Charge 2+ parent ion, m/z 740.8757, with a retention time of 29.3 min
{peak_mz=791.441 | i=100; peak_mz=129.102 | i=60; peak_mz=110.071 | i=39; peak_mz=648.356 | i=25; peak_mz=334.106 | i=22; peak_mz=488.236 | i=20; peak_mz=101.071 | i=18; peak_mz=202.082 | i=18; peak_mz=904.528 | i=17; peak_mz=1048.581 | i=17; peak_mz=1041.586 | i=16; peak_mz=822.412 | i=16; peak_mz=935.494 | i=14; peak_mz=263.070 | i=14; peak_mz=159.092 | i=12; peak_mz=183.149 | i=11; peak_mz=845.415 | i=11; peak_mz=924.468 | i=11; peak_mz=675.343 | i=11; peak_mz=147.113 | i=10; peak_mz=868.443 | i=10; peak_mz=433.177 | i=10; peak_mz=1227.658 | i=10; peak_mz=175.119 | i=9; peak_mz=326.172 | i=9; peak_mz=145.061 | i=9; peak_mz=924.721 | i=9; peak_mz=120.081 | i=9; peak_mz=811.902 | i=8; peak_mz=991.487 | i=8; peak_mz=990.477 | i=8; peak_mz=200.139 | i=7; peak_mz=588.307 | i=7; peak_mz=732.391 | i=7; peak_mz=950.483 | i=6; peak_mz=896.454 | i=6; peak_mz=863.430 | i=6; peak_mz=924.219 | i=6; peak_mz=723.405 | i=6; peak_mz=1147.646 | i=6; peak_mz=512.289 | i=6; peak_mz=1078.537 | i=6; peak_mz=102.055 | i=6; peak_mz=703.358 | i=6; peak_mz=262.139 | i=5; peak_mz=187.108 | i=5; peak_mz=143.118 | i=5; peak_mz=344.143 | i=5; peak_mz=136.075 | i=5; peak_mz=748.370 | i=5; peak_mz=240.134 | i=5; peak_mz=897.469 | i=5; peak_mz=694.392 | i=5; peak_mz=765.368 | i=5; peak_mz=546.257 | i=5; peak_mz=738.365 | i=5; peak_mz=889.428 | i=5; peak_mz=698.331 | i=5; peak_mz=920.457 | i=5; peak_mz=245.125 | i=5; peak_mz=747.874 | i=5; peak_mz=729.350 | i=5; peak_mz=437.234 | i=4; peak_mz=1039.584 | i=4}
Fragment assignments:
147.113 → y1
588.307 → y6
675.343 → y7
822.412 → y8
935.494 → y9
1048.581 → y10
1147.646 → y11
263.070 → b2
334.106 → b3
433.177 → b4
546.257 → b5
129.102 → y1-H2O
101.071 → immonium Q
120.081 → immonium F
Proposed sequence: M[Oxidation]DAVLLFSGQGAQK [confident]
Modified residues: oxidation on M1
Mass error: -1.6 ppm
Intensity explained: 29%
Bond coverage: 8 of 13
Source protein: Malonyl CoA-acyl carrier protein transacylase (Amuc_1507, B2UL55)
Location: 1-14
Species: Akkermansia muciniphila

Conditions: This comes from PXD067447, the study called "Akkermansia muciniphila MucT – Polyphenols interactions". The material is from Akkermansia muciniphila ATCC BAA-835. The sample: strain: MucT (ATCC BAA-835); material: cells; medium: basal medium; treatment: vehicle control; time: 12 h. Proteolysis: trypsin. For these measurements the instrument was Orbitrap Exploris 480 and fragmentation was done by HCD.